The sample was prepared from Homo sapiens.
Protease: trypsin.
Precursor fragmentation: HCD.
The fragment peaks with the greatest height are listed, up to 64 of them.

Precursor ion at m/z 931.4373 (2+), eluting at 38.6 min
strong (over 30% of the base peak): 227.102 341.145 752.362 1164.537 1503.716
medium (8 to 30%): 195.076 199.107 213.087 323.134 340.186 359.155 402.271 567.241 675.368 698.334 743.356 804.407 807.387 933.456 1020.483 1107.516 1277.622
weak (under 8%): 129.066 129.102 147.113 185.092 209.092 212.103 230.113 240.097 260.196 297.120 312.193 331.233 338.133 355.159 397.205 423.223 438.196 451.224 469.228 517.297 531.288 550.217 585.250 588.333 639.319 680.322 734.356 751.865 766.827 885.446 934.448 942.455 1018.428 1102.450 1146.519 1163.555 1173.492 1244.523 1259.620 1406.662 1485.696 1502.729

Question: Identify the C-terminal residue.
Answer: That is lysine (K).

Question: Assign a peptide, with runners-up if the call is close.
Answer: {"ETQPEIGSSQ(+0.98)ESADAALK": "99%"}

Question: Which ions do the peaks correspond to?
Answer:
mz,ion
1164.537,y12
752.362,y15^2
1503.716,y15
227.102,int PE
341.145,b3-H2O
1277.622,y13
340.186,int PEI
807.387,y16-H2O^2
1107.516,y11
1020.483,y10
567.241,b5-H2O
402.271,y4
213.087,b2-H2O
675.368,y7
743.356,y15-H2O^2
359.155,b3
199.107,int PE-CO
804.407,y8
698.334,b6
933.456,y9
260.196,y2
331.233,y3
230.113,int TQ
639.319,y13^2
680.322,b6-H2O
1146.519,y12-H2O
517.297,y5
1406.662,y14
147.113,y1
585.250,b5
397.205,int PEIG
588.333,y6
212.103,int TQ-H2O
438.196,b4-H2O
209.092,int PE-H2O
1485.696,y15-H2O
129.102,y1-H2O
1259.620,y13-H2O
355.159,int QPE

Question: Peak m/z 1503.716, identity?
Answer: Peak at m/z 1503.716, assigned y15: the last 15 residues (PEIGSSQESADAALK), charge 1+.